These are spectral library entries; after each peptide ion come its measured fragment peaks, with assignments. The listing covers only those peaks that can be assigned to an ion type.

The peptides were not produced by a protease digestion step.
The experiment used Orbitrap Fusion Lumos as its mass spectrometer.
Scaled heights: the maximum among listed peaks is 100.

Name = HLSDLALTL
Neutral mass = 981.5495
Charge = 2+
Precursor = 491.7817
Peak m/z	int	Annotation
110.07	9.1	immonium H
132.10	11.8	y1
215.14	10.3	y2-H2O
223.15	8.1	a2
233.15	36.9	y2
251.15	17.1	b2
316.15	1.9	internal LSD
328.22	5.4	y3-H2O
399.26	1.9	y4-H2O
435.20	2.1	b4-H2O
453.21	11.9	b4
538.30	5.4	a5
548.28	2.0	b5-H2O
566.29	23.0	b5
609.33	12.8	a6
619.32	4.4	b6-H2O
637.33	100.0	b6
714.40	3.9	y7-H2O
722.42	13.6	a7
750.41	43.0	b7
827.48	2.1	y8-H2O
833.45	11.8	b8-H2O
851.46	13.3	b8
Est. probability: 99%